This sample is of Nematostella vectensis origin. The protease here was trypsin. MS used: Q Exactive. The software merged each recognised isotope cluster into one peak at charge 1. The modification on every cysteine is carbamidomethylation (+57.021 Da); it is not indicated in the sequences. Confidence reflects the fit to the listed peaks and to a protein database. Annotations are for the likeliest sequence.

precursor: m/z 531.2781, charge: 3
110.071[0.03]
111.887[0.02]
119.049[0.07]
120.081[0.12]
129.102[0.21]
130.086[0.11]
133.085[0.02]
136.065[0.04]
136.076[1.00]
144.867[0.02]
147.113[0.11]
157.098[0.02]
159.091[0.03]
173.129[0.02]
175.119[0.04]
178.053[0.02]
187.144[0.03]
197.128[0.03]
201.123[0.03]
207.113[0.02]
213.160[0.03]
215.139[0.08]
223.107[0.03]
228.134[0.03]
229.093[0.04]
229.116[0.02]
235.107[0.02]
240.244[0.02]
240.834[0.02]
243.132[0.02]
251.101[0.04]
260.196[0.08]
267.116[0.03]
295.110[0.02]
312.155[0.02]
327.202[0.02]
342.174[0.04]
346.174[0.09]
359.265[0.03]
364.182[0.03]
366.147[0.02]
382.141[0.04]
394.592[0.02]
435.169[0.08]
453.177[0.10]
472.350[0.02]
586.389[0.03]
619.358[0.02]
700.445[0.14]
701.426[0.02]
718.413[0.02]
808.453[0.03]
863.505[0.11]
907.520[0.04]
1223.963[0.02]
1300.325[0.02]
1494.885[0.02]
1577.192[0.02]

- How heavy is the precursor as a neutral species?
  1590.812 Da; that is (m/z − 1.00728) times 3.

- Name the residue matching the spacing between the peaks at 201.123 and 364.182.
  A residue mass of 163.063, that of tyrosine (Y), matches the observed gap of 163.059.

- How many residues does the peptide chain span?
  Its length is 13 residues.

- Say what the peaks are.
  147.113: y1
260.196: y2
359.265: y3
472.350: y4
586.389: y5
700.445: y6
863.505: y7
201.123: b2
364.182: b3
129.102: y1-H2O
130.086: y1-NH3
346.174: b3-H2O
173.129: a2
207.113: internal-AY-CO
213.160: internal-LV
223.107: internal-SY-CO
228.134: internal-NL
229.093: internal-NN
235.107: internal-AY
251.101: internal-SY
267.116: internal-YM-CO
295.110: internal-YM
327.202: internal-NLV
342.174: internal-NNL
366.147: internal-YMA
382.141: internal-SYM
453.177: internal-SYMA
136.076: immonium Y

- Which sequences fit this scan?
  LSYMAYYNNLVLK, near certain